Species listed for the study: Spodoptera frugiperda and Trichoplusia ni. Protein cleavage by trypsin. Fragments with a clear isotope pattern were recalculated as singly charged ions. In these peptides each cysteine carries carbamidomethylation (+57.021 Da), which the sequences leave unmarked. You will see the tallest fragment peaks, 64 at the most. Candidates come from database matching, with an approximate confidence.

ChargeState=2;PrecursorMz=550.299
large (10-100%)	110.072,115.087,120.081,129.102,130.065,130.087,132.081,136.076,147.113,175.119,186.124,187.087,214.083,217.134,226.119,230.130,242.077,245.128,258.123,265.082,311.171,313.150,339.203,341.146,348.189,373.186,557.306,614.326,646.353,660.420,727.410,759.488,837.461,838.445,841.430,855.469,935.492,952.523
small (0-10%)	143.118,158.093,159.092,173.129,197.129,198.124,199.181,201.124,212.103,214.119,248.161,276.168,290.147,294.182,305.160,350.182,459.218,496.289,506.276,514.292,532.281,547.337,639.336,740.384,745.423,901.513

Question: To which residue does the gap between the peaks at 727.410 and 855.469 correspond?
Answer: The gap is 128.059, which matches glutamine (Q), residue mass 128.059.

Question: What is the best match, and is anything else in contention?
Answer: FPQLGPAVDR (almost certain)

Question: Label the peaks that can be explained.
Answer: 175.12 [y1+], 290.15 [y2+], 557.31 [y5+], 614.33 [y6+], 727.41 [y7+], 855.47 [y8+], 952.52 [y9+], 245.13 [b2+], 373.19 [b3+], 158.09 [y1-NH3+], 837.46 [y8-H2O+], 838.45 [y8-NH3+], 935.49 [y9-NH3+], 217.13 [a2+], 198.12 [internal-PQ-CO], 226.12 [internal-PQ], 339.20 [internal-PQL], 120.08 [immonium F]

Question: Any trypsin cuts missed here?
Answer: It has none.

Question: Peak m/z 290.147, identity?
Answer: m/z 290.147 is identified as y2+, representing the last 2 residues (DR), charge 1+.